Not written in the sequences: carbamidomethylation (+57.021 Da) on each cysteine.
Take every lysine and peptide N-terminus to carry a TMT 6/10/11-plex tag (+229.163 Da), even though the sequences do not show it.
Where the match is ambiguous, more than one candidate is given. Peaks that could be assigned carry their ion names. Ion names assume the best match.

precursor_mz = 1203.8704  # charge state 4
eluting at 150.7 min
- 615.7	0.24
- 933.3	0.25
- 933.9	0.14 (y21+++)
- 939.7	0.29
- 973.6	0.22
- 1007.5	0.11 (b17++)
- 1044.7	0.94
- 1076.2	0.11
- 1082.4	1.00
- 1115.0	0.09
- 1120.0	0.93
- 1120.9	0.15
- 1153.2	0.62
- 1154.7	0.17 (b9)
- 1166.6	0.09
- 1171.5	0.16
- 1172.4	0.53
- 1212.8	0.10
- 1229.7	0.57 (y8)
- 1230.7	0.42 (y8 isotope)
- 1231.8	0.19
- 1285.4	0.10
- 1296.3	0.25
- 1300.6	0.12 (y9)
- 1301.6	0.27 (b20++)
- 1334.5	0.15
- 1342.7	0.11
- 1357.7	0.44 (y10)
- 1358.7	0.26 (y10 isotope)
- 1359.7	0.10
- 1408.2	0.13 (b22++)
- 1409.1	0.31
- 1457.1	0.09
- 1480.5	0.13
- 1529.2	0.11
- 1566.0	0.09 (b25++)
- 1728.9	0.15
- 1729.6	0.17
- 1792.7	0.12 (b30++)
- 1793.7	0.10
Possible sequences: {"GDQIGSYFGSVLCSVDVDKDTITDVLLVGAPMYM[Oxidation]SDLK": "60%", "GDQIGSYFGSVLCSVDVDKDTITDVLLVGAPM[Oxidation]YMSDLK": "30%"}
The fragments leave the site open.
Source protein: Integrin alpha-2 (ITGA2, P17301) | Protein positions: 484-521 | Observed mass: 4811.452 Da

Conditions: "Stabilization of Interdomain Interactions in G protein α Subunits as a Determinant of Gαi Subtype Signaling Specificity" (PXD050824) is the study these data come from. Species of origin: Homo sapiens. Digestion of the proteins employed trypsin. The fragmentation method was CID, and the measurements were made on Orbitrap Fusion. MS2 resolution: low (0.5 m/z tolerance).